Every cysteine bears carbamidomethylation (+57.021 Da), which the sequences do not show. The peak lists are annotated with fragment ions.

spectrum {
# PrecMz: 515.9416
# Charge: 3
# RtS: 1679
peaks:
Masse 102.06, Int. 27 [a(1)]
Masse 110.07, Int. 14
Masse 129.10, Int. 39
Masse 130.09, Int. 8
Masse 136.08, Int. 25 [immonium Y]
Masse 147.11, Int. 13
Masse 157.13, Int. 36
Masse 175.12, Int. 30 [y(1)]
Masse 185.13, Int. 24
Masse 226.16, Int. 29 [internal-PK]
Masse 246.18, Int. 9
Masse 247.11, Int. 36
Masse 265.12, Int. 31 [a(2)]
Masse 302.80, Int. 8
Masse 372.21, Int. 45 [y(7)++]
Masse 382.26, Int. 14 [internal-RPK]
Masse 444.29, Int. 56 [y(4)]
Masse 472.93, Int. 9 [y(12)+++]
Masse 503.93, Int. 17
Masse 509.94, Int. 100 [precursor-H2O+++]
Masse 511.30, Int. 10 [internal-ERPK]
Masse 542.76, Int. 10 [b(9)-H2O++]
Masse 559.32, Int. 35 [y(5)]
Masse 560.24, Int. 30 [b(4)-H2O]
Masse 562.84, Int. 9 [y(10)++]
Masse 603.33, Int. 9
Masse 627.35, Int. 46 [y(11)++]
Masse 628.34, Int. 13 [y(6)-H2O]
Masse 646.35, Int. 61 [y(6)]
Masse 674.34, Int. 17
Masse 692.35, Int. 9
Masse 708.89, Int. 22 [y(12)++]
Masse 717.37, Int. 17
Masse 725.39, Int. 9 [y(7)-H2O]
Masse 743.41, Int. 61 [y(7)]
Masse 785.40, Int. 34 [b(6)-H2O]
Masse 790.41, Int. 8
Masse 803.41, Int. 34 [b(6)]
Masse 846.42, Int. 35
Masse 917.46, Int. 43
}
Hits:
1) EYERPKPSN[+0.9840]GVLR: 99%
Modified residues: deamidation on N9; Calculated mass: 1544.7947 Da; Error: +5.3 ppm; Intensity explained: 68%; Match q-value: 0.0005; Order not fixed by the main ion series: R4-K6, G10-L12

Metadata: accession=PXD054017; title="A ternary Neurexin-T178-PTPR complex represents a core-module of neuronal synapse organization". Species in the dataset: Mus musculus and Rattus norvegicus. Multi-epitope affinity purifications with many antibodies against synaptic proteins, using solubilized mouse brain membranes, were analysed by label-free MS to map trans-synaptic protein networks; IgG and target-knockout APs serve as negative controls. Knockdown of the tetraspanin T178B in cultured neurons tested its role in the Neurexin-T178-PTPR core module. Digestion was done with trypsin. The peptide ions were fragmented by HCD.